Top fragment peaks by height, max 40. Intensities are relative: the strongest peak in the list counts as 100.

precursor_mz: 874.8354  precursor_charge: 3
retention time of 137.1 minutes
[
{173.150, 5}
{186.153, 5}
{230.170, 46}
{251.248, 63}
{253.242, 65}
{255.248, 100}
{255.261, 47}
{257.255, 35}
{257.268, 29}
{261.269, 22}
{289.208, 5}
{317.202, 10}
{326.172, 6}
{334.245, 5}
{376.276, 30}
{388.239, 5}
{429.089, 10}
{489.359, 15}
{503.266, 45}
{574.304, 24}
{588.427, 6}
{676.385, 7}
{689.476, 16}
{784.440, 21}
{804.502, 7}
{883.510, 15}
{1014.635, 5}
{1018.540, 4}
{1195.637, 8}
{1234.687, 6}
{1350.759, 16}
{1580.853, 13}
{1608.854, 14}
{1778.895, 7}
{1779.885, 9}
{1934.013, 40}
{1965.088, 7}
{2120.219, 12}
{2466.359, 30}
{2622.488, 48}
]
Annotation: 376.28 = y1 +K(tmt) | 489.36 = y2 +L | 588.43 = y3 +V | 689.48 = y4 +T | 804.50 = y5 +D | 1014.64 = y7 +PL | 2120.22 = y18 | 317.20 = b1 +(tmt)-S | 388.24 = b2 +A | 503.27 = b3 +D | 574.30 = b4 +A | 784.44 = b6 +PL | 883.51 = b7 +V | 1350.76 = b11 | 1608.85 = b14 +SGN | 1934.01 = b17 +PLD | 289.21 = a1 | 1580.85 = a14 | 2622.49 = prec | 326.17 = PLD internal | 230.17 = intact tag
Rank 1: (tmt)-SADAPLVVRPDSGNPLDTVLK(tmt)
Reliability: secure
Monoisotopic mass: 2621.4794 Da | Bonds covered: 13 of 20 | Organism: Cyprinodon variegatus | Residues whose order the peaks leave open: P5-L6, V8-D11, S12-N14, P15-L16

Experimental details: The sample material stems from Cyprinodon variegatus. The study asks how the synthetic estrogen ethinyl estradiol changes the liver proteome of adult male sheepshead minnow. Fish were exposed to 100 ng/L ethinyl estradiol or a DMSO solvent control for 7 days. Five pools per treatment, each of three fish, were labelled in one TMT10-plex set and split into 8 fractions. Sample conditions: run type: fraction series; material: liver; sex: male; TMT mix: 5 ethinyl estradiol 100 ng/L pools and 5 solvent control (DMSO) pools; time: 7 days exposure. Cleaved with trypsin. The peptides were measured on LTQ Orbitrap Elite.